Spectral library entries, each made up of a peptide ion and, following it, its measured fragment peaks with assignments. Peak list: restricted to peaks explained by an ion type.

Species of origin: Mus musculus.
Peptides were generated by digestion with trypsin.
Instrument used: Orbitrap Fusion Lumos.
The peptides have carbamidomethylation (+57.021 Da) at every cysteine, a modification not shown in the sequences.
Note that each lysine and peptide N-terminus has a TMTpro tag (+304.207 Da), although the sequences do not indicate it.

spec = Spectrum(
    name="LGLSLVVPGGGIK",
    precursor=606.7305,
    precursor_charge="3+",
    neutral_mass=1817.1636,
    mz=[212.103, 305.217, 416.766, 451.322, 475.325, 588.402, 657.428, 675.440, 735.471, 788.522, 832.526, 887.591],
    rel_int=[0.19, 0.22, 0.59, 1.00, 0.21, 0.33, 0.58, 0.90, 0.50, 0.84, 0.61, 0.52],
    label=["internal PGG", "whole tag", "y6^2", "y1", "b2", "b3", "b4-H2O", "b4", "y5", "b5", "y6", "b6"]
)
Match probability: 99%

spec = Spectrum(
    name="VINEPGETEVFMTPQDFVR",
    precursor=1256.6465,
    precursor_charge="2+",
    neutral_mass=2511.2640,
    mz=[112.088, 120.081, 155.082, 158.094, 175.120, 187.072, 219.151, 226.120, 228.136, 244.094, 247.146, 257.163, 274.190, 284.126, 305.216, 330.169, 341.147, 376.290, 385.171, 404.285, 421.258, 442.197, 488.215, 489.373, 514.216, 517.369, 519.258, 536.283, 587.289, 603.420, 613.289, 631.413, 744.369, 760.462, 761.398, 845.427, 857.523, 862.447, 914.528, 993.480, 1043.577, 1123.532, 1140.556, 1239.621, 1248.144, 1273.672, 1368.661, 1369.667, 1469.727, 1470.726, 1598.729, 1735.828, 1752.862],
    rel_int=[0.03, 0.05, 0.02, 0.03, 0.29, 0.02, 0.03, 0.06, 0.02, 0.02, 0.02, 0.03, 0.03, 0.07, 0.34, 0.01, 0.12, 0.52, 0.06, 1.00, 0.56, 0.03, 0.07, 0.06, 0.08, 0.34, 0.04, 0.05, 0.05, 0.06, 0.07, 0.38, 0.11, 0.38, 0.32, 0.03, 0.01, 0.11, 0.02, 0.09, 0.04, 0.01, 0.11, 0.10, 0.02, 0.04, 0.03, 0.04, 0.06, 0.09, 0.01, 0.02, 0.10],
    label=["Imm-R-NH3", "Imm-F", "internal PG", "y1-NH3", "y1", "internal GE", "internal VF-CO", "internal PQ", "internal IN", "internal NE", "internal VF", "y2-NH3", "y2", "internal EPG", "whole tag", "internal TEV", "internal NEP", "a1", "internal PGET", "b1", "y3", "internal TPQD", "internal PQDF", "a2", "internal PGETE", "b2", "y4-NH3", "y4", "internal PQDFV", "a3", "internal PGETEV", "b3", "y6-NH3", "b4", "y6", "y7-NH3", "b5", "y7", "b6", "y8", "b7", "y9-NH3", "y9", "y10", "prec-NH3^2", "b9", "y11", "y11+i", "y12", "y12+i", "y13", "y15-NH3", "y15"]
)
Match probability: 99%

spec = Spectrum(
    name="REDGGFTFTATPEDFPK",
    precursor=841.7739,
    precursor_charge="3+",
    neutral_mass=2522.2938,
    mz=[120.081, 199.108, 227.104, 305.215, 342.132, 353.196, 451.323, 534.280, 548.376, 598.813, 607.812, 649.330, 658.336, 684.851, 693.858, 695.445, 705.391, 744.378, 810.480, 1036.568],
    rel_int=[0.26, 0.08, 0.09, 0.12, 0.29, 0.11, 0.31, 0.14, 1.00, 0.08, 0.27, 0.31, 0.30, 0.09, 0.17, 0.21, 0.23, 0.07, 0.07, 0.14],
    label=["Imm-F", "internal TP", "internal PE", "whole tag", "internal PED", "b3^2", "y1", "b7^2", "y2", "b8-H2O^2", "b8^2", "b9-H2O^2", "b9^2", "b10-H2O^2", "b10^2", "y3", "b3", "b11^2", "y4", "y6"]
)
Match probability: 99%